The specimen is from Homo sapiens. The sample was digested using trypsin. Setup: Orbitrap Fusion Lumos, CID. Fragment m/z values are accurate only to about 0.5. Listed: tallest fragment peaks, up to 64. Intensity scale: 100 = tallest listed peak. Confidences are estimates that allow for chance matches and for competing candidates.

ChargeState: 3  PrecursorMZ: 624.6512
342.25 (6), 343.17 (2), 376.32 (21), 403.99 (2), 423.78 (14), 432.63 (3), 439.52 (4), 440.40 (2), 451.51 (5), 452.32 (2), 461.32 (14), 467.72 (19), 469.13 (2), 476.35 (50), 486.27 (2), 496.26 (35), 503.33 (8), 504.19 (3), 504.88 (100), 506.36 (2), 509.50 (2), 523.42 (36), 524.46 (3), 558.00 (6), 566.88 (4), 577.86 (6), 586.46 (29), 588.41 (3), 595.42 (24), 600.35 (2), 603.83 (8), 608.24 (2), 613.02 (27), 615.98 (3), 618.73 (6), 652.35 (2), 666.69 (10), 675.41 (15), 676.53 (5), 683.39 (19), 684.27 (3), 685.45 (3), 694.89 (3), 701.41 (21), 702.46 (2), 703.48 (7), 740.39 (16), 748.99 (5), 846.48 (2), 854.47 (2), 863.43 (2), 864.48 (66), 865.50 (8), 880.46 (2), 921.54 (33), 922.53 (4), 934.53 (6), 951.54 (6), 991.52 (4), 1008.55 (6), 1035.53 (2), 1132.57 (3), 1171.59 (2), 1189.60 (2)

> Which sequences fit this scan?
[TMT6plex]-GTDPTYGPNGC[Carbamidomethyl]FK[TMT6plex] (99%)

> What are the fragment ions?
| m/z | ion |
|---|---|
| 342.25 | y3²⁺ |
| 376.32 | y1 |
| 423.78 | b6-H2O²⁺ |
| 461.32 | b7²⁺ |
| 476.35 | y6²⁺ |
| 503.33 | b3 |
| 504.19 | b3+i |
| 504.88 | y7²⁺ |
| 523.42 | y2 |
| 524.46 | y2+i |
| 566.88 | b9²⁺ |
| 586.46 | y8²⁺ or b10-H2O²⁺ |
| 595.42 | b10²⁺ |
| 600.35 | b4 |
| 675.41 | b11²⁺ |
| 683.39 | y3 |
| 684.27 | y3+i |
| 701.41 | b5 |
| 702.46 | b5+i |
| 740.39 | y4 |
| 748.99 | b12²⁺ |
| 846.48 | b6-H2O |
| 854.47 | y5 |
| 864.48 | b6 |
| 865.50 | b6+i |
| 921.54 | b7 |
| 922.53 | b7+i |
| 934.53 | y6-NH3 |
| 951.54 | y6 |
| 991.52 | y7-NH3 |
| 1008.55 | y7 |
| 1132.57 | b9 |
| 1189.60 | b10 |

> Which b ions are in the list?
b3, b4, b5, b6, b7, b9, b10, b11 and b12.

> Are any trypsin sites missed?
It has none.

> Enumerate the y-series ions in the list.
y1, y2, y3, y4, y5, y6 and y7.

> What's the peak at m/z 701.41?
m/z 701.41 corresponds to b5, i.e. the first 5 residues (GTDPT), charge 1+.